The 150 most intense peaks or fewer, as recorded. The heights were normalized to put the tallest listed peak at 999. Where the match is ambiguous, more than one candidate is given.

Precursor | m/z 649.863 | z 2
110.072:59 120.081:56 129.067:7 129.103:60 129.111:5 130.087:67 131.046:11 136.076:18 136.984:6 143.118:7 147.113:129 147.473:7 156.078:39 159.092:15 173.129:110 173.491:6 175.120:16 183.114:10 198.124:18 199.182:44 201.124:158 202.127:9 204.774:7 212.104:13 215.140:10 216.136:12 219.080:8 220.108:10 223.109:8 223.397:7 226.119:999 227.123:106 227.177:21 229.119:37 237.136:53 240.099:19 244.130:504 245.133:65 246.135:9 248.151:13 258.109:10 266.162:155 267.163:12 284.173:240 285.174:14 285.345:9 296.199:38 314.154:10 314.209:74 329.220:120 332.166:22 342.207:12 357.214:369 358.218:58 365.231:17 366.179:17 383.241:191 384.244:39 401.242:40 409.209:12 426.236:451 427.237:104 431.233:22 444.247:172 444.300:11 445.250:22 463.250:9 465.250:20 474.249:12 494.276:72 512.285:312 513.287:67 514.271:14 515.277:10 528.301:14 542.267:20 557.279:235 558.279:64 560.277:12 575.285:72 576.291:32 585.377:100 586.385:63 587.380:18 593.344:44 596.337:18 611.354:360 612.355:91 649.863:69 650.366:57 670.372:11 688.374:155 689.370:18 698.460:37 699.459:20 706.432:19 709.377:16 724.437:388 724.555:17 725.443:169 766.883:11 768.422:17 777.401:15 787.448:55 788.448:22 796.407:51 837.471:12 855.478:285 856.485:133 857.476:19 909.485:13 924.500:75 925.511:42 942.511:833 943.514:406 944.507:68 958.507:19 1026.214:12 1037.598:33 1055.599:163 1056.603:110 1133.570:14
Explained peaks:
y1+ +K	147.11
y2+ +H	284.17
y3+ +V	383.24
y4+ +E	512.29
y5+ +V	611.35
y6+ +L	724.44
y7+ +M	855.48
y8+ +S	942.51
y9+ +L	1055.60
y9++	528.30
b1+ +[Carbamyl]-S	131.05
b2+ +L	244.13
b3+ +L	357.21
b4+ +S	444.25
b5+ +M	575.29
b6+ +L	688.37
b7+ +V	787.45
y1-H2O+	129.10
y1-NH3+	130.09
y2-H2O+	266.16
y3-H2O+	365.23
y4-H2O+	494.28
y5-H2O+	593.34
y6-H2O+	706.43
y7-H2O+	837.47
y8-H2O+	924.50
y8-NH3++	463.25
b2-H2O+	226.12
b4-H2O+	426.24
b5-H2O+	557.28
a2+	216.14
a3+	329.22
precursor++	649.86
internal LS-CO	173.13
internal LS-H2O	183.11
internal LL-CO	199.18
internal LS	201.12
internal SM	219.08
internal LL	227.18
internal VE	229.12
internal VH	237.14
internal ML	245.13
internal LLS-H2O	296.20
internal LSM-H2O	314.15
internal LLS	314.21
internal LSM	332.17
internal LVE	342.21
internal EVH	366.18
internal SMLV	431.23
internal LLSM	445.25
internal VEVH	465.25
imm. H	110.07
internal LS iso1	202.13
b2-H2O+ iso1	227.12
internal ML iso1	246.14
y2-H2O+ iso1	267.16
y2+ iso1	285.17
b3+ iso1	358.22
y3+ iso1	384.24
b4-H2O+ iso1	427.24
y4+ iso1	513.29
b5-H2O+ iso1	558.28
b5+ iso1	576.29
y5+ iso1	612.36
precursor++ iso1	650.37
y6+ iso1	725.44
b7+ iso1	788.45
y7+ iso1	856.49
y8-H2O+ iso1	925.51
y8+ iso1	943.51
y9+ iso1	1056.60
Sequence: [Carbamyl]-SLLSMLVEVHK
P(correct): 0.99
Alternatives: n/a
Calculated monoisotopic mass: 1297.7064 Da; Intensity explained: 90%; Organism: Homo sapiens; Observed mass: 1297.711 Da; Residues whose order the peaks leave open: none

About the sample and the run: Sample: Homo sapiens. Digested with trypsin. How were the ions fragmented? By HCD.